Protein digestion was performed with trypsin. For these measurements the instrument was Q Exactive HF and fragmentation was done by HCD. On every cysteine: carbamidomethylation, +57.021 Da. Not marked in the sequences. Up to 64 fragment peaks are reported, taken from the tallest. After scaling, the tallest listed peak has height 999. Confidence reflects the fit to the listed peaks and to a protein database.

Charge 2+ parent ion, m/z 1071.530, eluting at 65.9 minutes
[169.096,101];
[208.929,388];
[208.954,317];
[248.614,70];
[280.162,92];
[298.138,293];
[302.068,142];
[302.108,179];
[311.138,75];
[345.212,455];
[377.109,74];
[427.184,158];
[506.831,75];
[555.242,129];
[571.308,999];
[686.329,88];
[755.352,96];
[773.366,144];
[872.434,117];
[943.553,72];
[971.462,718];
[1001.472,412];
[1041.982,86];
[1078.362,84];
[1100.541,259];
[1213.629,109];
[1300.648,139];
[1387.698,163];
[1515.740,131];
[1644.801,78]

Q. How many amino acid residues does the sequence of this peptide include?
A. Residues: 20.

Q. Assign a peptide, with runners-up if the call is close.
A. ISPAEEQSSLVEVSDPEPTK (0.99)

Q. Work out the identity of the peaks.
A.
571.308 → y5
971.462 → y18^2+
345.212 → y3
1001.472 → y9
298.138 → internal PAE
1100.541 → y10
1387.698 → y13
427.184 → internal PAEE
773.366 → y7
1300.648 → y12
1515.740 → y14
555.242 → internal PAEEQ
872.434 → y8
1213.629 → y11
169.096 → internal PA
755.352 → b7
280.162 → b3-H2O
686.329 → y6
1644.801 → y15

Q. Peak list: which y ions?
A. y3, y5, y6, y7, y8, y9, y10, y11, y12, y13, y14, y15 and y18.

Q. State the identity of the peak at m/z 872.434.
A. The ion y8 gives the peak at m/z 872.434; it corresponds to the last 8 residues (VSDPEPTK), charge 1+.

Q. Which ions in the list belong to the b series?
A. b7.